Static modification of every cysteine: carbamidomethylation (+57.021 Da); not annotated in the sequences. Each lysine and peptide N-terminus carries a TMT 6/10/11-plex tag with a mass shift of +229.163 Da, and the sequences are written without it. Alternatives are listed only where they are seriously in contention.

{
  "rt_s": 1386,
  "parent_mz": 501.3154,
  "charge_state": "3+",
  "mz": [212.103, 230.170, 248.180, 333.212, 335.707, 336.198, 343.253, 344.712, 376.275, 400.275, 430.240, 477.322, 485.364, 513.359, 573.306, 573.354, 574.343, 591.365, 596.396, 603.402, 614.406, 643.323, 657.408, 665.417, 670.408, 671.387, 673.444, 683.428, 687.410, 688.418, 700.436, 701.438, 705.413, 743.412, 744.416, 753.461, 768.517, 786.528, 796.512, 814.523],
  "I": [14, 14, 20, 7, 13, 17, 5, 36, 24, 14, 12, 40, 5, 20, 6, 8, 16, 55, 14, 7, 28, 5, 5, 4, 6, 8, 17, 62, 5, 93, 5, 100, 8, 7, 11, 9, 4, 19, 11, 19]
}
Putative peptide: LGLTSIPNTK, probability 99%
Chemical formula: C62[13C]8H122N14[15N]2O19 | Calculated monoisotopic mass: 1500.9281 Da | Precursor mass error: -2.5 ppm | Matched intensity: 85% | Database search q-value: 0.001 | Precursor neutral mass: 1500.924 Da | Order not fixed by the main ion series: none
Fragment matches: 376.28 y1, 477.32 y2, 591.37 y3, 688.42 y4, 344.71 y4²⁺, 343.25 b1, 400.28 b2, 513.36 b3, 614.41 b4, 701.44 b5, 814.52 b6, 573.35 y3-H2O, 574.34 y3-NH3, 670.41 y4-H2O, 671.39 y4-NH3, 335.71 y4-H2O²⁺, 336.20 y4-NH3²⁺, 596.40 b4-H2O, 683.43 b5-H2O, 796.51 b6-H2O, 485.36 a3, 673.44 a5, 786.53 a6, 212.10 PN internal, 230.17 tag ion

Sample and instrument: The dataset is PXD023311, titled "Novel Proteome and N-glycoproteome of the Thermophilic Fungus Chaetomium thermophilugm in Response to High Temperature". This one is from Thermochaetoides thermophila. The peptides result from digestion with trypsin. Run on Q Exactive Plus, fragmented with HCD.